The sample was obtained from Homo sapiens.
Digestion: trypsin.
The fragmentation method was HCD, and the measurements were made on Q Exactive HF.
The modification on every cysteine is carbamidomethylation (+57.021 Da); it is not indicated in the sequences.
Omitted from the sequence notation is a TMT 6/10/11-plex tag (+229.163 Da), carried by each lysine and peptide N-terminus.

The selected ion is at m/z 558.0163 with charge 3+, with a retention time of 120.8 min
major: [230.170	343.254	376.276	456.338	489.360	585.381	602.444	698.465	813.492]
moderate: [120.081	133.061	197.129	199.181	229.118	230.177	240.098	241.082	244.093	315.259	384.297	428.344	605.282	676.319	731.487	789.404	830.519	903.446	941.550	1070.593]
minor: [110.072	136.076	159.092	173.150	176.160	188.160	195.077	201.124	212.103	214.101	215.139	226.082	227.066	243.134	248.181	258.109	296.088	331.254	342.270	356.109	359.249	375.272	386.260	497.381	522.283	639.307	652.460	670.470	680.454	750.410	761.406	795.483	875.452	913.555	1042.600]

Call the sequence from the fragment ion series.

At charge 3+, a precursor m/z of 558.0163 gives a neutral mass of 1671.027 Da.

With water plus a proton (19.018) as the starting point, the y ladder from the C-terminus reads:
y1 376.276: +357.258 = K(+229.16)
y2 489.360: +113.084 = L/I
y3 602.444: +113.084 = L/I
y4 731.487: +129.043 = E
From the last y ion to the whole peptide (MH+): 940.55 = a gap (residues unknown)

For the b series, read from the N-terminus and start from a proton (1.007):
b1 343.254: +342.247 = L/I with the terminal +229.16
b2 456.338: +113.084 = L/I
b3 585.381: +129.043 = E
b4 698.465: +113.084 = L/I
b5 813.492: +115.027 = D
b6 941.550: +128.058 = Q
b7 1070.593: +129.043 = E
Subtract the last b ion from the whole peptide (MH+, less water): 583.43 = a gap (residues unknown)

Result: ILELDQELIK, 1671.022 Da (calculated). Caveat: nothing in these steps tells L from I.

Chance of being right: 0.99
Marked peaks: 201.12 is LD-CO internal; 215.14 is LE-CO internal; 229.12 is LD internal; 230.17 is cleaved tag; 240.10 is QE-H2O internal; 243.13 is LE internal; 244.09 is DQ internal; 258.11 is QE internal; 315.26 is a1; 343.25 is b1; 359.25 is y1-NH3; 376.28 is y1; 428.34 is a2; 456.34 is b2; 489.36 is y2; 585.38 is b3; 602.44 is y3; 670.47 is a4; 680.45 is b4-H2O; 698.47 is b4; 731.49 is y4; 795.48 is b5-H2O; 813.49 is b5; 913.56 is a6; 941.55 is b6; 1042.60 is a7; 1070.59 is b7